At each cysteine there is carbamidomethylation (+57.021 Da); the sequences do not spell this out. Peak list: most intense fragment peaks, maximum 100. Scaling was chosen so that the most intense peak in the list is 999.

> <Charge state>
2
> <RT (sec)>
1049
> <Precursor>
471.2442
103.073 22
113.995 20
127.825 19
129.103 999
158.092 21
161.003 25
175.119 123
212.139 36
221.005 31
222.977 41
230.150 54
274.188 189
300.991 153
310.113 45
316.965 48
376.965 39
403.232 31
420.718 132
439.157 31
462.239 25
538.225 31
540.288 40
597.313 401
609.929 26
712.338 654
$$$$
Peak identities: 175.119 [y1], 274.188 [y2], 403.232 [y3], 540.288 [y4], 597.313 [y5], 712.338 [y6], 420.718 [y7++], 230.150 [b2], 158.092 [y1-NH3], 212.139 [b2-H2O], 462.239 [precursor-H2O++], 310.113 [internal-DGH], 439.157 [internal-DGHE]
Leading candidate: TKDGHEVR, probability 99%
Modifications: none
Molecular formula: C38H64N14O14
Theoretical neutral mass: 940.4726 Da
Error: +1.3 ppm
Matched intensity: 55%
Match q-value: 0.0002
Residues the ladder does not order: none

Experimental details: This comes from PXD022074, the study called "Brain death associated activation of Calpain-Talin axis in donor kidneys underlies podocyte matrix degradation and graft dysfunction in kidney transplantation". Taxonomy: Homo sapiens. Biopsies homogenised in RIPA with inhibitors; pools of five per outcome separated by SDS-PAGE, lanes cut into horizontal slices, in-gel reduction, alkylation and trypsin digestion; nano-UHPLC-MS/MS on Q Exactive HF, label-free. Conditions of this sample: run type: fraction series; material: kidney cortex biopsy, pooled; fraction: gel slice 17. Digestion was done with trypsin. Analysis was carried out on Q Exactive HF.